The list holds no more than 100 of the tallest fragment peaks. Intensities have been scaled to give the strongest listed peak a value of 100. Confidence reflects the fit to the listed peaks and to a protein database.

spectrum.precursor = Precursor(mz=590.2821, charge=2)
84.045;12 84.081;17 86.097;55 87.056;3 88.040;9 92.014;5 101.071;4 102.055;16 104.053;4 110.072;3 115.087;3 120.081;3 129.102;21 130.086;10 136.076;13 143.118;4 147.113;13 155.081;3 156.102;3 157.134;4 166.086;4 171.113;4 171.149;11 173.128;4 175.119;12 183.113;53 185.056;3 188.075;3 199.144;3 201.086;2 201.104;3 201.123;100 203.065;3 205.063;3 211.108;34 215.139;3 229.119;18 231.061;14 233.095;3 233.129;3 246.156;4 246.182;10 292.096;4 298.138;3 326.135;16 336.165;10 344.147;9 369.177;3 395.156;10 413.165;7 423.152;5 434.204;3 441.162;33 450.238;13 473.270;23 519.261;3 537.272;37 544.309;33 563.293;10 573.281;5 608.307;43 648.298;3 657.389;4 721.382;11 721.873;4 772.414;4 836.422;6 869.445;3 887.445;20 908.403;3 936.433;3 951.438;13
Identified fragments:
147.113 → y1
246.182 → y2
450.238 → y4
537.272 → y5
608.307 → y6
721.382 → y7
836.422 → y8
951.438 → y9
229.119 → b2
344.147 → b3
129.102 → y1-H2O
130.086 → y1-NH3
473.270 → y5-CH4SO
519.261 → y5-H2O
544.309 → y6-CH4SO
657.389 → y7-CH4SO
887.445 → y9-CH4SO
211.108 → b2-H2O
326.135 → b3-H2O
441.162 → b4-H2O
102.055 → a1
201.123 → a2
203.065 → internal DD-CO
205.063 → internal GM(ox)
231.061 → internal DD
292.096 → internal SGM(ox)
84.045 → Imm-E-H2O
84.081 → Imm-K-NH3
86.097 → Imm-L/I
88.040 → Imm-D
104.053 → Imm-M
Plausible peptides:
- EVDDLASGM(ox)VK (very high)
Modified residues: oxidation on M9 | Molecular formula: C48H82N12O20S | Precursor error: +0.6 ppm | Share of listed intensity explained: 72% | Backbone bonds with an ion: 8 of 10 | Protein: AMP-dependent synthetase/ligase domain-containing protein (PANT1444_LOCUS4087, A0A7S0E8W3) | Measured neutral mass: 1178.550 Da

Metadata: Sample source (organism): Phaeocystis antarctica. Proteins were proteolysed with trypsin. The instrument used was Q Exactive.